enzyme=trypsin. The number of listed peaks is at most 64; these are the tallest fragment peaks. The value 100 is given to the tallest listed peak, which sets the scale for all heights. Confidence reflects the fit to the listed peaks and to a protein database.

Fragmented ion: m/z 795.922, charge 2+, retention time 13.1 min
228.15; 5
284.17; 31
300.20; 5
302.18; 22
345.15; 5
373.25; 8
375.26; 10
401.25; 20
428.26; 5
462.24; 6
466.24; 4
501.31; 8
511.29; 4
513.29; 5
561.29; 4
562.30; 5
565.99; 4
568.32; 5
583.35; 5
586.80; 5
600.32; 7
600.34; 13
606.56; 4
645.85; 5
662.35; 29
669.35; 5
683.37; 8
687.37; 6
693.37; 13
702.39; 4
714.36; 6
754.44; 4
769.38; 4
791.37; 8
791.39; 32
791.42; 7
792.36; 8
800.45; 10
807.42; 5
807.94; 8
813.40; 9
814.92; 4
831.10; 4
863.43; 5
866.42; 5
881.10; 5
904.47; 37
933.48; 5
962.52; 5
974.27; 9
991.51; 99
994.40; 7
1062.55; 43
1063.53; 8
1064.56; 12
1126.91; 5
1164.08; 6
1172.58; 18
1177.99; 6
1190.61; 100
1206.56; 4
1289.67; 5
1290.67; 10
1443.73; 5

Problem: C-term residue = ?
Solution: Arginine, i.e. R.

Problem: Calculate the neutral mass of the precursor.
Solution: 1589.829 Da [(m/z − 1.00728) × 2].

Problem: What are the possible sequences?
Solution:
1. TSLVQASLETVSEAR (very high, 99%)

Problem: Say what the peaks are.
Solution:
  228.15 y2-H2O
  284.17 b3-H2O
  302.18 b3
  462.24 y4
  511.29 b5-H2O
  561.29 y5
  586.80 y11-H2O++
  600.34 b6
  662.35 y6
  669.35 b7-H2O
  687.37 b7
  693.37 y13-NH3++
  791.39 y7
  800.45 b8
  904.47 y8
  991.51 y9
  1062.55 y10
  1172.58 y11-H2O
  1190.61 y11
  1289.67 y12

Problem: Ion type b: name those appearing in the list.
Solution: b3, b6, b7 and b8.

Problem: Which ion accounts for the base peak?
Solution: At m/z 1190.61 the ion is y11, which denotes the last 11 residues (QASLETVSEAR), charge 1+.

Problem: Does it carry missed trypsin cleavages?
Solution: No, none.

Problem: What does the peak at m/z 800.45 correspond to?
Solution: m/z 800.45 is b8: the first 8 residues (TSLVQASL), charge 1+.